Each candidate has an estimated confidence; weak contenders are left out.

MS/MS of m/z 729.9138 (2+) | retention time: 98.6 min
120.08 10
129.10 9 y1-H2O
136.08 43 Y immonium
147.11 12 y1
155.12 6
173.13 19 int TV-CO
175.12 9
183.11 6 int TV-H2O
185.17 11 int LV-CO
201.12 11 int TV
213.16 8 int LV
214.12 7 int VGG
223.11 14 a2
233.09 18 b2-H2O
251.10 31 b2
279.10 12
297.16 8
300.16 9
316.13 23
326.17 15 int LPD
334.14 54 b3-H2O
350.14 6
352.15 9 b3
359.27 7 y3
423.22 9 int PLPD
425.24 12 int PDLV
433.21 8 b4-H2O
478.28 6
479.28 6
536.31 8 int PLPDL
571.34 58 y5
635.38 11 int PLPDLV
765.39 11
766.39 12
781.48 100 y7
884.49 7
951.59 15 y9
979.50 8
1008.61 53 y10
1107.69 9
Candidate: YSTVGGIPLPDLVK (99%)
Monoisotopic mass: 1457.8130 Da; Intensity explained: 79%; Protein's organism: Paracoccus denitrificans

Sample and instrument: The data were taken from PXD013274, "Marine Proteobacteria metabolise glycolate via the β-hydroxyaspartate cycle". Derived from Paracoccus denitrificans PD1222. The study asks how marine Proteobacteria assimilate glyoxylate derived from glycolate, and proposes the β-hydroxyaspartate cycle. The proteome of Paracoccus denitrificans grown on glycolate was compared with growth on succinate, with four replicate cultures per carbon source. Experimental condition: strain: PD1222; material: cells; time: mid-exponential phase; extract: SDS lysate, tryptic peptides (SP3). Digestion enzyme: trypsin. Recorded on Q Exactive.